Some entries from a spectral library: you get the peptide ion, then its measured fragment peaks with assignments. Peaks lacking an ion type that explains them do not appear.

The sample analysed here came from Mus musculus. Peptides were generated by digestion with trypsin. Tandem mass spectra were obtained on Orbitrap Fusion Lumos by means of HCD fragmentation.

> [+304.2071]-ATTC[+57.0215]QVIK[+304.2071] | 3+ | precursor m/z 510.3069
101.071,10.0 <immonium Q> / 289.097,16.9 <C[+57.0215]Q internal> / 305.214,22.0 <tag ion> / 376.251,25.6 <b1> / 451.320,100.0 <y1> / 459.289,9.1 <b2-H2O> / 477.299,31.2 <b2> / 560.336,32.6 <b3-H2O> /
564.404,95.4 <y2> / 578.348,42.8 <b3> / 663.472,18.0 <y3> / 710.385,9.8 <a4> / 738.379,22.8 <b4> / 866.435,34.8 <b5>
Confidence: 99%